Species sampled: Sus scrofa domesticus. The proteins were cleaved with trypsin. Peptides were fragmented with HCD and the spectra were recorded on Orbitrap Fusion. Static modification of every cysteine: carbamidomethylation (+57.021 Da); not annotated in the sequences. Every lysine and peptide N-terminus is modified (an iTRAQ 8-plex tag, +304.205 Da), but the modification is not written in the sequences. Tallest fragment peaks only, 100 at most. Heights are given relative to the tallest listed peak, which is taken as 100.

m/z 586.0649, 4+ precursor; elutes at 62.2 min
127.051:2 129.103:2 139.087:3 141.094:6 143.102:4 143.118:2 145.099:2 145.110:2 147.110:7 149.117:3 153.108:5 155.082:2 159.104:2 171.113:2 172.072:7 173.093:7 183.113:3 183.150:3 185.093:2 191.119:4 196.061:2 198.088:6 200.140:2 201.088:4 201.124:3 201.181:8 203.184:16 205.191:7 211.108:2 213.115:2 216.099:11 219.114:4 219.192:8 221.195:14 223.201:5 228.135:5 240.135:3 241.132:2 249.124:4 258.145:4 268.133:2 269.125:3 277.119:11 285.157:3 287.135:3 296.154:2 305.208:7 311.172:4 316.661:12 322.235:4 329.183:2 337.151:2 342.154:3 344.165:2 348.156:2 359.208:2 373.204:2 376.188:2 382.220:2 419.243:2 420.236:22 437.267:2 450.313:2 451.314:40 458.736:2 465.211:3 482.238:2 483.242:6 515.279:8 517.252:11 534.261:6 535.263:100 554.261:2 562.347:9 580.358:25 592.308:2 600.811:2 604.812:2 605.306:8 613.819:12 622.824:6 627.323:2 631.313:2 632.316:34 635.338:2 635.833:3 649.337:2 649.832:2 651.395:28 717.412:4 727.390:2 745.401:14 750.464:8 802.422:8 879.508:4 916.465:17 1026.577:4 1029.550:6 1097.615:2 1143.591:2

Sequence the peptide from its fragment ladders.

For the precursor at m/z 586.0649 in charge state 4+, the neutral mass is 2340.230 Da.

Take water plus a proton (19.018) as the start and read the y series from the C-terminus:
y1 451.314: +432.296 = K(+304.21)
y2 580.358: +129.044 = E
y3 651.395: +71.037 = A
y4 750.464: +99.069 = V
y5 879.508: +129.044 = E
y6 1026.577: +147.069 = F
y7 1097.615: +71.038 = A
What is left from the last y ion to MH+: 1243.62 = a gap (residues unknown)

For the b series, read from the N-terminus and start from a proton (1.007):
b1 420.236: +419.229 = D with the terminal +304.21
b2 535.263: +115.027 = D
b3 632.316: +97.053 = P
b4 745.401: +113.085 = L/I
b5 802.422: +57.021 = G
b6 916.465: +114.043 = N
b7 1029.550: +113.085 = L/I
b8 1143.591: +114.041 = N

Joining the ladders at b 1143.591 and y 1097.615: 101.04 = T

Sequence matched: DDPIGNLNTAFEVAEK (theoretical mass 2340.242 Da). The steps do not tell L from I, so the letters chosen there are not shown by the ladders.

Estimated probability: 0.99
Explained peaks: internal IG-CO (143.118); internal TA-H2O (155.082); internal IG (171.113); internal GN (172.072); internal TA (173.093); internal AF-CO (191.119); internal NT-H2O (198.088); internal NL-CO (200.140); internal AE (201.088); internal NT (216.099); internal AF (219.114); internal NL (228.135); internal FE-CO (249.124); internal NTA-H2O (269.125); internal FE (277.119); internal IGN (285.157); internal NTA (287.135); internal LNT-H2O (311.172); internal LNT (329.183); internal AFE (348.156); internal FEV (376.188); b1 (420.236); y1 (451.314); b2-H2O (517.252); b2 (535.263); y2-H2O (562.347); y2 (580.358); b3 (632.316); y3 (651.395); b4-H2O (727.390); b4 (745.401); y4 (750.464); b5 (802.422); y5 (879.508); b6 (916.465); y6 (1026.577); b7 (1029.550); y7 (1097.615); b8 (1143.591)